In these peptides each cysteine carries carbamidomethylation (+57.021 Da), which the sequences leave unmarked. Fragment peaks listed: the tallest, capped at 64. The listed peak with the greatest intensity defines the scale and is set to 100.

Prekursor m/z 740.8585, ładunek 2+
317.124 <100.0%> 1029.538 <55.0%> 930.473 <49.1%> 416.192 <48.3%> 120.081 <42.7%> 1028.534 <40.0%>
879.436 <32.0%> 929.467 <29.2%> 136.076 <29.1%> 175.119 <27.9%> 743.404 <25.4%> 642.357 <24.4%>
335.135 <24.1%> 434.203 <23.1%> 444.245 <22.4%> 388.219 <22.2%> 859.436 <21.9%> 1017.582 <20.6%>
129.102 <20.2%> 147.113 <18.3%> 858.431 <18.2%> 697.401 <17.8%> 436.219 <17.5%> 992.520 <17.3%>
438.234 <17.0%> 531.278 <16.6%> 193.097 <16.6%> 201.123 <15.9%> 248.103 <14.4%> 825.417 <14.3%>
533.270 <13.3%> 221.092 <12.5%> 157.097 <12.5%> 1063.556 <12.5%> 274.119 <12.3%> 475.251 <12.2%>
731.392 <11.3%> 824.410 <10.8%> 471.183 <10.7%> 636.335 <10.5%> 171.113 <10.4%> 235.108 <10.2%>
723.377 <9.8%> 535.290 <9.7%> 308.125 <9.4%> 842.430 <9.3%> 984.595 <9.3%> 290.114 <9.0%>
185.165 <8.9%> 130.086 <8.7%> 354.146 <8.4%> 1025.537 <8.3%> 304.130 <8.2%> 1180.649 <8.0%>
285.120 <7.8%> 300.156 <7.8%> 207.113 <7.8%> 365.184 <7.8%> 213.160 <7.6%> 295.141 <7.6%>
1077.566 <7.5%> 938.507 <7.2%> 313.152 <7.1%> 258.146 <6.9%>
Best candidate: (carb)-LSCFAQTVSPAEK
Certainty: fair
Measured neutral mass: 1479.702 Da
Identified fragments: 120.081 -> immonium F; 129.102 -> a1; 130.086 -> y1-NH3; 147.113 -> y1; 157.097 -> b1; 258.146 -> y2-H2O; 444.245 -> y4; 531.278 -> y5; 731.392 -> y7; 842.430 -> y8-NH3; 1077.566 -> y10

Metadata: Sample: Homo sapiens. Sample details: strain: LX-2; material: hepatic stellate cells (live-cell labeling); comparison: 20 µM DP-PT probe versus 20 µM DP-PT probe plus 100 µM DP. Digestion was done with trypsin. Instrument = Q Exactive; fragmentation = HCD.